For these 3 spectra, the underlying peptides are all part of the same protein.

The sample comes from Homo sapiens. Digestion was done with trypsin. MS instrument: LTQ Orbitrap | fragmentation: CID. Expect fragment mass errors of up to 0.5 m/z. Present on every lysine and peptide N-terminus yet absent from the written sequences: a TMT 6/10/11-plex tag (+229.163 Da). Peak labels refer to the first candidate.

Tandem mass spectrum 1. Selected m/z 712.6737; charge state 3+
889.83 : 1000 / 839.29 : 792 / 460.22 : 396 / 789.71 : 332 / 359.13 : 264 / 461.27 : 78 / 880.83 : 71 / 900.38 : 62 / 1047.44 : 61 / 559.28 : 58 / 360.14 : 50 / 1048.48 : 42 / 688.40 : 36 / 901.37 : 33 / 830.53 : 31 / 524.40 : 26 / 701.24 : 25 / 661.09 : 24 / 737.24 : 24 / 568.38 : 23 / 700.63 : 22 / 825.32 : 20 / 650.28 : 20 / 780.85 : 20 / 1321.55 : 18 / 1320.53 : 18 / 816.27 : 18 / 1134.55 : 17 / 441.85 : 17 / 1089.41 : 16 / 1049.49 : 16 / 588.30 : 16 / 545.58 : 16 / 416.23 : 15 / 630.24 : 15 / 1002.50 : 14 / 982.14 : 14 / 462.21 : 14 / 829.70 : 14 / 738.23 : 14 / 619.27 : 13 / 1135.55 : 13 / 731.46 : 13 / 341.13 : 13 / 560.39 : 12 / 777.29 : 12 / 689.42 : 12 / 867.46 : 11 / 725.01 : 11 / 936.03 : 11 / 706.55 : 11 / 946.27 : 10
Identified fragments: 359.13 [y3 +PSR] | 460.22 [y4 +T] | 559.28 [y5 +V] | 688.40 [y6 +E] | 700.63 [y12++] | 650.28 [b4] | 737.24 [b5 +S] | 900.38 [b6 +Y] | 1047.44 [b7 +F] | 1320.53 [b10 +SGE] | 789.71 [b12++ +QE] | 839.29 [b13++ +V] | 889.83 [b14++ +T] | 360.14 [y3 isotope] | 461.27 [y4 isotope] | 560.39 [y5 isotope] | 689.42 [y6 isotope] | 738.23 [b5 isotope] | 901.37 [b6 isotope] | 1048.48 [b7 isotope] | 1321.55 [b10 isotope]
Hits:
1) DFSASYFSGEQEVTPSR (very strong)

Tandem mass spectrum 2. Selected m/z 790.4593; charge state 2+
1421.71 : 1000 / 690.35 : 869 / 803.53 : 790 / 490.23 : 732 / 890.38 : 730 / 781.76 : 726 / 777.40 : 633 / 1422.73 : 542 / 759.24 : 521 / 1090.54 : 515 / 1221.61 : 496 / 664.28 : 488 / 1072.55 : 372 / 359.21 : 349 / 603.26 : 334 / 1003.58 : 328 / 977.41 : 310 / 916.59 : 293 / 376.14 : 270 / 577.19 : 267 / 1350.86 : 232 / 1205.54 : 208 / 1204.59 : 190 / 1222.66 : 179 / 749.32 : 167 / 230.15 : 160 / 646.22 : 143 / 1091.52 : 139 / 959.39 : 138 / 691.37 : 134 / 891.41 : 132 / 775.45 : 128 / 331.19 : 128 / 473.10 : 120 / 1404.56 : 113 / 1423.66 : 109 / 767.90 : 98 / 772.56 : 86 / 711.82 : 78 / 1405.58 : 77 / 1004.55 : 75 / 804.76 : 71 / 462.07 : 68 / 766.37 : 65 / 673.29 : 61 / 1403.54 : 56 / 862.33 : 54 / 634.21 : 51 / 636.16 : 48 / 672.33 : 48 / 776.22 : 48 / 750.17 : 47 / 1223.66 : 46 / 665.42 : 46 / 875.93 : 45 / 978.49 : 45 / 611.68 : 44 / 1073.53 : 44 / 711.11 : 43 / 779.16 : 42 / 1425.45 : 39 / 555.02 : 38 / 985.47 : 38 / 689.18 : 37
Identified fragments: 376.14 [y1 +K] | 603.26 [y3 +LN] | 690.35 [y4 +S] | 803.53 [y5 +I] | 916.59 [y6 +I] | 1003.58 [y7 +S] | 1221.61 [y9 +MS] | 359.21 [b1 +E] | 577.19 [b3 +MS] | 664.28 [b4 +S] | 777.40 [b5 +I] | 890.38 [b6 +I] | 977.41 [b7 +S] | 1204.59 [b9 +LN] | 672.33 [y4-H2O] | 673.29 [y4-NH3] | 985.47 [y7-H2O] | 646.22 [b4-H2O] | 759.24 [b5-H2O] | 959.39 [b7-H2O] | 1072.55 [b8-H2O] | 331.19 [a1] | 462.07 [a2] | 636.16 [a4] | 749.32 [a5] | 862.33 [a6] | 490.23 [y2 or b2] | 1090.54 [y8 or b8] | 781.76 [p-H2O++] | 665.42 [b4 isotope] | 691.37 [y4 isotope] | 891.41 [b6 isotope] | 978.49 [b7 isotope] | 1004.55 [y7 isotope] | 1222.66 [y9 isotope]
Hits:
1) EMSSIISLNK (very strong)

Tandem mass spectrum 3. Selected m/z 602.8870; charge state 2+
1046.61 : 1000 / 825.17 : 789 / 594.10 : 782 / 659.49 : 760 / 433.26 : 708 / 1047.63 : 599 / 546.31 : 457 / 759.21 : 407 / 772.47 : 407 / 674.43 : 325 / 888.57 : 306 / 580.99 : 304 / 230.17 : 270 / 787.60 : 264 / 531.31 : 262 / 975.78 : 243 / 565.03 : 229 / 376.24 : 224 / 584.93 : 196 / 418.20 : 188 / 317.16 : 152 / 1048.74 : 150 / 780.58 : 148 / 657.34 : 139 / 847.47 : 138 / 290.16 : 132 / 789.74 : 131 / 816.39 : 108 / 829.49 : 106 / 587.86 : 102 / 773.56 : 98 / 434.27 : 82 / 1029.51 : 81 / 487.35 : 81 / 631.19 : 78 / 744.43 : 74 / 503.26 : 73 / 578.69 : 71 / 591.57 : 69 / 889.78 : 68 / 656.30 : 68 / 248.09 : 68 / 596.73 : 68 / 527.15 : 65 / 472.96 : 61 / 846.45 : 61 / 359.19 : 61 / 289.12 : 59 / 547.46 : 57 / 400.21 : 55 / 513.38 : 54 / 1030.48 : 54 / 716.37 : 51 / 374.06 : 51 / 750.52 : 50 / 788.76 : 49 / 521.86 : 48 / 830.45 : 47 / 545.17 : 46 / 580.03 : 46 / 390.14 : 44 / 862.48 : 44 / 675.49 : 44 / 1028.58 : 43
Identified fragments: 376.24 [y1 +K] | 433.26 [y2 +G] | 546.31 [y3 +I] | 674.43 [y4 +Q] | 787.60 [y5 +L] | 888.57 [y6 +T] | 317.16 [b1 +S] | 418.20 [b2 +T] | 531.31 [b3 +L] | 659.49 [b4 +Q] | 772.47 [b5 +I] | 829.49 [b6 +G] | 359.19 [y1-NH3] | 657.34 [y4-NH3] | 400.21 [b2-H2O] | 513.38 [b3-H2O] | 289.12 [a1] | 390.14 [a2] | 503.26 [a3] | 744.43 [a5] | 594.10 [p-H2O++] | 434.27 [y2 isotope] | 547.46 [y3 isotope] | 675.49 [y4 isotope] | 773.56 [b5 isotope] | 788.76 [y5 isotope] | 830.45 [b6 isotope]
Hits:
1) STLQIGK (very strong)

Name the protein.
Centromere protein F (CENPF, P49454).